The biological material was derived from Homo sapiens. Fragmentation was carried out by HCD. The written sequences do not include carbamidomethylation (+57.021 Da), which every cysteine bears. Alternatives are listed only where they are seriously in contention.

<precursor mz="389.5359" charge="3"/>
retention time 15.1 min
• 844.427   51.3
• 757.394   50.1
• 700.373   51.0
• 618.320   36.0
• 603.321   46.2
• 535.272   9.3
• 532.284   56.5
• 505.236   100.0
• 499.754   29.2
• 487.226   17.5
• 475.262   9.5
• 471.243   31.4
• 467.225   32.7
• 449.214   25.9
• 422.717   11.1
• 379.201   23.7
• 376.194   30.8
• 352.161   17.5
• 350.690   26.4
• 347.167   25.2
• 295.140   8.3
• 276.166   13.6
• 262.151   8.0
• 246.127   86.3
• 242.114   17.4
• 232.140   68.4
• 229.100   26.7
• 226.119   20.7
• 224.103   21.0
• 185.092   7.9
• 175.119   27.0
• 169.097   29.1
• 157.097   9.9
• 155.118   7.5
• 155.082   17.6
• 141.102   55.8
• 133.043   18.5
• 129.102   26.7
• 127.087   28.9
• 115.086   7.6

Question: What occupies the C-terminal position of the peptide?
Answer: R, that is, arginine.

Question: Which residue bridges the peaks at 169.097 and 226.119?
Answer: Observed difference: 57.022. Matching residue: glycine (G). Residue mass: 57.021.

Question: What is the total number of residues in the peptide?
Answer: 13 residues long.

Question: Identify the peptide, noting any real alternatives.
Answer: PAGPSGPAGKDGR
Certainty: secure
Alternatives: none in contention

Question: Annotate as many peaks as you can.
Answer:
m/z 232.140: y(2)
m/z 532.284: y(5)
m/z 141.102: a(2)
m/z 844.427: y(9)
m/z 700.373: y(7)
m/z 757.394: y(8)
m/z 603.321: y(6)
m/z 467.225: b(6)
m/z 471.243: y(10)^2
m/z 499.754: y(11)^2
m/z 169.097: b(2)
m/z 127.087: int(GP-28)
m/z 175.119: y(1)
m/z 350.690: y(7)^2
m/z 449.214: b(6)-18
m/z 347.167: y(3)
m/z 379.201: y(8)^2
m/z 224.103: int(GPS-18)
m/z 226.119: b(3)
m/z 155.082: int(GP)
m/z 242.114: int(GPS)
m/z 422.717: y(9)^2
m/z 157.097: int(PS-28)
m/z 475.262: y(4)
m/z 535.272: y(12)^2
m/z 185.092: int(PS)

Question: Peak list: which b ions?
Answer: b2, b3 and b6.

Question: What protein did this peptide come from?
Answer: Collagen alpha-2(I) chain (COL1A2, P08123), residues 1055 to 1067.